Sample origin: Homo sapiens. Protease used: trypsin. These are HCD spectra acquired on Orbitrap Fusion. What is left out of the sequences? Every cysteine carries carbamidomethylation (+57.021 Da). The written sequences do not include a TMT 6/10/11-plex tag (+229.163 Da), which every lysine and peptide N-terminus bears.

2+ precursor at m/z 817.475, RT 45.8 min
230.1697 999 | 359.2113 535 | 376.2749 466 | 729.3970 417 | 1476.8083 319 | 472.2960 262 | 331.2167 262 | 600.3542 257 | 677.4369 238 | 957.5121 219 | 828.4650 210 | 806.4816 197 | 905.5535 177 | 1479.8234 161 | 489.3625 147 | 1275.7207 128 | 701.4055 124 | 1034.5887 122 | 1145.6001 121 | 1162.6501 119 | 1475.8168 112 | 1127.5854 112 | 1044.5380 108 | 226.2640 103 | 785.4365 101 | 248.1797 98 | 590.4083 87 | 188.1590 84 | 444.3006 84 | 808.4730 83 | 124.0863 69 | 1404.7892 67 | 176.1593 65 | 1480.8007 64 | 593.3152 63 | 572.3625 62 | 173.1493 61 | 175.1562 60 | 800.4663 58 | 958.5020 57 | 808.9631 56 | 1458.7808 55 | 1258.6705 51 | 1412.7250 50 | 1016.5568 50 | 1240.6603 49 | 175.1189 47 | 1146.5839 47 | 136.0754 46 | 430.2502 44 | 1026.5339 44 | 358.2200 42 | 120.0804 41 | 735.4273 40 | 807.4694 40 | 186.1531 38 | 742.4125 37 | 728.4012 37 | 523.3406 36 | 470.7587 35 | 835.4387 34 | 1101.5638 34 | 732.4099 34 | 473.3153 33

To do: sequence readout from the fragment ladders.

Converting the precursor at m/z 817.475 (2+) to neutral mass gives 1632.935 Da.

y ladder (C-terminus first), start = water + proton (19.018):
y1 376.2749: +357.2571 = K(+229.16)
y2 489.3625: +113.0876 = L/I
y3 590.4083: +101.0458 = T
y4 677.4369: +87.0286 = S
y5 806.4816: +129.0447 = E
y6 905.5535: +99.0719 = V
y7 1034.5887: +129.0352 = E
y8 1162.6501: +128.0614 = Q
y9 1275.7207: +113.0706 = L/I
Step from the final y ion to the whole peptide (MH+): 358.22 = E with the terminal +229.16

b series from the N-terminal end, starting value H+ (1.007):
b1 359.2113: +358.2040 = E with the terminal +229.16
b2 472.2960: +113.0847 = L/I
b3 600.3542: +128.0582 = Q
b4 729.3970: +129.0428 = E
b5 828.4650: +99.0680 = V
b6 957.5121: +129.0471 = E
b7 1044.5380: +87.0259 = S
b9 1258.6705: +214.1325 = a gap that fits L/I + T (order open)
Whole peptide (MH+, less water) minus the last b ion: 357.26 = K(+229.16)

The sequence assigned to this spectrum is ELQEVESTLK, and its computed mass is 1632.934 Da. The steps do not tell L from I, so the letters chosen there are not shown by the ladders.

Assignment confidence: 0.99
Assigned peaks:
| m/z | ion |
|---|---|
| 230.1697 | tag ion |
| 331.2167 | a1 |
| 359.2113 | b1 |
| 376.2749 | y1 |
| 444.3006 | a2 |
| 472.2960 | b2 |
| 489.3625 | y2 |
| 572.3625 | a3 |
| 590.4083 | y3 |
| 600.3542 | b3 |
| 677.4369 | y4 |
| 701.4055 | a4 |
| 729.3970 | b4 |
| 800.4663 | a5 |
| 806.4816 | y5 |
| 808.4730 | prec-H2O++ |
| 808.9631 | prec-NH3++ |
| 828.4650 | b5 |
| 905.5535 | y6 |
| 957.5121 | b6 |
| 1026.5339 | b7-H2O |
| 1034.5887 | y7 |
| 1044.5380 | b7 |
| 1127.5854 | b8-H2O |
| 1162.6501 | y8 |
| 1240.6603 | b9-H2O |
| 1258.6705 | b9 |
| 1275.7207 | y9 |